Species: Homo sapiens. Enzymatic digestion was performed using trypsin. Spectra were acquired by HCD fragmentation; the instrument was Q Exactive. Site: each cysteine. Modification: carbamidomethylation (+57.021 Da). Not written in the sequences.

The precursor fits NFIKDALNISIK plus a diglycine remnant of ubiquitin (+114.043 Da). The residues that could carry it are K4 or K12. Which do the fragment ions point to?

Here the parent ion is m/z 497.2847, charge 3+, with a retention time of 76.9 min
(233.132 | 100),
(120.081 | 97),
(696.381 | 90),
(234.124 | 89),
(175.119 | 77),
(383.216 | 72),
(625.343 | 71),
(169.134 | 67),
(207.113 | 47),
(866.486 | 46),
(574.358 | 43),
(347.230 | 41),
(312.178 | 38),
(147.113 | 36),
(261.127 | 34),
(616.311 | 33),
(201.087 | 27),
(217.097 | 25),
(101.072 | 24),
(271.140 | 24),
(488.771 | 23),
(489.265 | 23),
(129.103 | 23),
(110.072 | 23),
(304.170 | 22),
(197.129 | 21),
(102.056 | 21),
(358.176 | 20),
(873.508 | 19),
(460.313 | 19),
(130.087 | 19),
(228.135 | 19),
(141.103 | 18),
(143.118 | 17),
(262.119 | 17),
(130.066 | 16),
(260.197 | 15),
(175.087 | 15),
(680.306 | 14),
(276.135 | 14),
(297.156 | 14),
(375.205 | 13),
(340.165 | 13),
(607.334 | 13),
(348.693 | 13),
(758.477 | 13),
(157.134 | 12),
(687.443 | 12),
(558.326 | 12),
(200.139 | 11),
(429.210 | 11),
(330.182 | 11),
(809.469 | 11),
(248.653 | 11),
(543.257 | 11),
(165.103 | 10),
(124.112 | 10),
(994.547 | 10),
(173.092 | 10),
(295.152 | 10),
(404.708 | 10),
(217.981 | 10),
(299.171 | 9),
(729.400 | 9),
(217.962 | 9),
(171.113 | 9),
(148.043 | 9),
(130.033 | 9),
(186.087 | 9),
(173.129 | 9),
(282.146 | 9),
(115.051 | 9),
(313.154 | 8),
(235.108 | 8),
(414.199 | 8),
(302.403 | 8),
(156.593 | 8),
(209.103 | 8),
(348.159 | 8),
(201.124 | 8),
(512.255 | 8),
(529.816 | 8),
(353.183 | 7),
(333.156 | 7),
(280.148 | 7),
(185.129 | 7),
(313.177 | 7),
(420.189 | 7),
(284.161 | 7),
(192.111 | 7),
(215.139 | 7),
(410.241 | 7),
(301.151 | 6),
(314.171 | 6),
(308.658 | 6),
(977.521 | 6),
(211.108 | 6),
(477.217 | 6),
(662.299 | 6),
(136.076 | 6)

Site = K4; peptide = NFIK[GG]DALNISIK. For y1 at 147.113, y3 at 347.230 and y8 at 873.508, K4 gives a match and placement on K12 gives none.

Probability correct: 0.99
Annotated peaks: 120.081 (imm F) | 129.103 (y1-H2O) | 130.087 (y1-NH3) | 147.113 (y1) | 234.124 (a2) | 260.197 (y2) | 262.119 (b2) | 299.171 (int ALN) | 347.230 (y3) | 358.176 (b3-NH3) | 375.205 (b3) | 414.199 (int DALN) | 429.210 (int K[GG]DA) | 460.313 (y4) | 558.326 (y9 2+) | 574.358 (y5) | 687.443 (y6) | 758.477 (y7) | 873.508 (y8)
Looks chimeric with: M[Oxidation]LSFQGLAELAHR [z=3] - 175.119 (y1) | 261.127 (b2) | 312.178 (y2) | 348.159 (b3) | 383.216 (y3) | 625.343 (y5) | 680.306 (b6) | 696.381 (y6) | 809.469 (y7) | 866.486 (y8) | 994.547 (y9)